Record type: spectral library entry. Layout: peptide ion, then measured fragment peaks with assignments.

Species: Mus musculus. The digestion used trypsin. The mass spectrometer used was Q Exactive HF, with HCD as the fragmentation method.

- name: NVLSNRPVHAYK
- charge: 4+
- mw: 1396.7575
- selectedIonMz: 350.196
#m/z | intensité | attribution
102.055 | 6 | 
110.072 | 47 | immonium H
112.088 | 3 | immonium R-NH3
115.051 | 6 | 
117.343 | 2 | 
120.081 | 11 | 
127.087 | 16 | 
129.102 | 32 | y(1)-H2O
130.086 | 27 | y(1)-NH3
136.075 | 24 | immonium Y
141.102 | 4 | 
147.113 | 33 | y(1)
152.071 | 5 | 
157.061 | 25 | 
167.338 | 3 | 
169.097 | 5 | 
173.129 | 5 | 
175.071 | 25 | 
175.119 | 32 | 
185.165 | 6 | 
186.124 | 22 | a(2)
187.108 | 3 | 
192.111 | 4 | 
201.124 | 13 | 
203.066 | 27 | 
214.119 | 3 | b(2)
214.850 | 5 | 
214.871 | 4 | 
223.144 | 3 | 
248.653 | 38 | 
259.641 | 5 | y(4)++
265.154 | 6 | 
292.202 | 5 | 
293.153 | 3 | y(2)-NH3
294.167 | 3 | 
296.920 | 3 | y(10)++++
306.167 | 13 | 
310.176 | 11 | y(2)
312.178 | 32 | 
316.151 | 5 | 
319.174 | 3 | 
324.182 | 19 | 
328.849 | 5 | y(8)+++
332.191 | 4 | 
340.677 | 6 | 
341.683 | 26 | 
341.936 | 14 | 
346.186 | 15 | 
352.187 | 4 | 
353.718 | 10 | 
357.861 | 51 | y(9)+++
381.216 | 6 | y(3)
381.705 | 18 | 
383.215 | 100 | 
395.557 | 11 | y(10)+++
407.727 | 3 | 
417.262 | 3 | 
417.765 | 9 | 
445.913 | 3 | 
449.241 | 4 | 
463.237 | 4 | 
472.238 | 3 | 
492.773 | 6 | y(8)++
496.300 | 62 | 
518.277 | 3 | y(4)
536.290 | 43 | y(9)++
554.306 | 6 | 
611.329 | 16 | 
Confidence: 99%

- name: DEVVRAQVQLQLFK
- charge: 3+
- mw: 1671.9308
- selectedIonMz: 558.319
#m/z | intensité | attribution
101.071 | 52 | immonium Q
101.079 | 1 | 
102.055 | 7 | immonium E
104.053 | 2 | 
110.072 | 8 | 
120.081 | 22 | immonium F
129.066 | 3 | 
129.103 | 26 | y(1)-H2O
130.086 | 12 | y(1)-NH3
136.076 | 15 | 
139.584 | 7 | 
139.598 | 4 | 
143.117 | 1 | 
147.113 | 23 | y(1)
157.133 | 1 | 
159.078 | 1 | 
159.092 | 5 | 
173.129 | 13 | 
181.061 | 15 | 
183.150 | 1 | 
185.056 | 1 | 
185.165 | 3 | 
186.087 | 9 | 
186.124 | 4 | 
199.072 | 8 | 
199.181 | 20 | 
201.123 | 7 | 
204.097 | 4 | 
204.135 | 33 | y(3)++
213.393 | 2 | 
213.416 | 2 | 
215.139 | 3 | 
217.082 | 44 | a(2)
227.176 | 22 | 
233.165 | 3 | 
235.145 | 3 | 
242.150 | 11 | 
244.166 | 1 | 
244.202 | 2 | 
245.077 | 35 | b(2)
270.144 | 2 | 
294.182 | 14 | y(2)
296.170 | 4 | 
297.156 | 3 | 
299.171 | 5 | int AQV
314.182 | 42 | 
315.166 | 50 | 
327.166 | 8 | b(6)-NH3++
327.240 | 1 | 
332.193 | 100 | 
344.146 | 4 | b(3)
355.234 | 39 | int LQL
407.267 | 6 | y(3)
410.240 | 2 | 
412.257 | 13 | 
430.268 | 4 | 
445.278 | 25 | 
447.781 | 3 | 
455.271 | 3 | int VRAQ
504.252 | 3 | 
511.810 | 1 | 
518.304 | 3 | y(4)-NH3
523.325 | 6 | 
526.350 | 2 | 
535.322 | 4 | y(4)
540.353 | 9 | 
541.339 | 11 | 
554.345 | 5 | 
605.338 | 1 | 
615.872 | 7 | y(10)++
648.415 | 9 | y(5)
649.409 | 3 | 
653.416 | 1 | 
656.894 | 3 | y(11)-NH3++
665.405 | 26 | y(11)++
669.361 | 3 | 
682.401 | 3 | 
690.408 | 1 | 
691.342 | 4 | 
698.371 | 1 | 
706.429 | 1 | y(12)-NH3++
706.929 | 3 | 
714.939 | 41 | y(12)++
749.424 | 1 | 
759.441 | 3 | y(6)-NH3
776.469 | 6 | y(6)
781.476 | 5 | 
798.417 | 7 | b(7)
875.529 | 3 | y(7)
894.546 | 3 | 
897.473 | 2 | b(8)
915.465 | 3 | 
923.535 | 3 | 
951.519 | 1 | 
1022.622 | 5 | 
1023.605 | 3 | 
1036.627 | 3 | 
1107.710 | 1 | 
1135.693 | 5 | 
1282.746 | 1 | 
Confidence: 99%

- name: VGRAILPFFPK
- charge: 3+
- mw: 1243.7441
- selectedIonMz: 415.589
#m/z | intensité | attribution
102.055 | 3 | 
104.053 | 2 | 
110.072 | 6 | 
120.081 | 41 | immonium F
129.102 | 24 | a(2)
129.113 | 1 | immonium R
130.050 | 3 | 
130.086 | 17 | y(1)-NH3
133.086 | 3 | 
136.076 | 2 | 
140.143 | 3 | 
143.118 | 2 | 
147.113 | 36 | y(1)
157.133 | 2 | 
170.060 | 3 | 
177.112 | 2 | 
180.697 | 1 | 
183.150 | 2 | int LP-CO
183.552 | 1 | 
185.165 | 7 | 
188.329 | 1 | 
199.179 | 2 | 
201.123 | 3 | 
211.143 | 3 | int LP
213.157 | 2 | 
214.154 | 2 | 
215.033 | 3 | 
215.053 | 2 | 
217.133 | 27 | int PF-CO
226.154 | 13 | y(2)-H2O
227.068 | 2 | 
229.133 | 6 | 
231.112 | 2 | 
233.165 | 2 | 
235.139 | 3 | 
235.166 | 76 | 
244.166 | 100 | y(2)
245.128 | 52 | int PF
249.163 | 6 | b(5)++
259.962 | 6 | 
260.198 | 2 | 
267.151 | 3 | 
269.197 | 7 | 
277.974 | 3 | 
283.195 | 3 | 
291.708 | 76 | 
293.020 | 1 | 
294.183 | 3 | 
302.193 | 6 | 
311.962 | 8 | 
313.198 | 7 | b(3)
318.181 | 45 | y(5)++
344.976 | 12 | 
356.242 | 7 | a(4)
370.257 | 14 | 
373.229 | 2 | 
373.280 | 2 | 
384.234 | 17 | b(4)
391.234 | 38 | y(3)
392.194 | 24 | 
392.245 | 2 | 
393.204 | 3 | 
398.254 | 10 | int GRAI
426.284 | 2 | 
461.251 | 2 | 
469.325 | 43 | a(5)
469.394 | 3 | 
472.346 | 10 | 
473.343 | 3 | 
483.341 | 8 | 
489.251 | 3 | int PFFP
496.339 | 7 | 
497.320 | 96 | b(5)
511.335 | 20 | 
517.300 | 2 | 
529.831 | 1 | 
537.249 | 3 | 
538.304 | 19 | y(4)
573.348 | 2 | y(10)++
573.849 | 2 | y(10)++ isotope
582.410 | 27 | a(6)
594.373 | 2 | 
610.406 | 39 | b(6)
635.355 | 70 | y(5)
656.320 | 3 | 
674.222 | 1 | 
684.317 | 2 | 
700.460 | 3 | 
713.342 | 3 | 
748.438 | 2 | y(6)
806.807 | 2 | 
902.539 | 2 | 
Confidence: 99%